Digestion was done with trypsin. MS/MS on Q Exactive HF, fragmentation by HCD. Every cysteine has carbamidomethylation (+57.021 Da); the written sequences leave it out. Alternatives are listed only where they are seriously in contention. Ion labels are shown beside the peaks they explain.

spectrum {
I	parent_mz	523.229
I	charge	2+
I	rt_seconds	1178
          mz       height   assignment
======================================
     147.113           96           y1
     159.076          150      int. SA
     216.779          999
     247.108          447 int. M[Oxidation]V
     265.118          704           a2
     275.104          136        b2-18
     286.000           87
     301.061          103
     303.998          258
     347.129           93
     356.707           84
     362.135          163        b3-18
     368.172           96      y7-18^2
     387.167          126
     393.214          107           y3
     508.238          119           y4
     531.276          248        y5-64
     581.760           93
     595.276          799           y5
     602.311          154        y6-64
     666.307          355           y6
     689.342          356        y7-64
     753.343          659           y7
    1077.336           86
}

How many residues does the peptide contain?
The peptide has 9 residues.

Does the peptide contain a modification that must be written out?
Yes: oxidation on M7.

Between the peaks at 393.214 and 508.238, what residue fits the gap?
A difference of 115.024 is observed; it matches aspartate (D), residue mass 115.027.

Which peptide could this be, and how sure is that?
EYSASDM[Oxidation]VK
Estimated probability: 0.99
Also possible: n/a

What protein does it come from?
WD repeat domain 1 (wdr1, Q7ZVQ3), residues 397 to 405.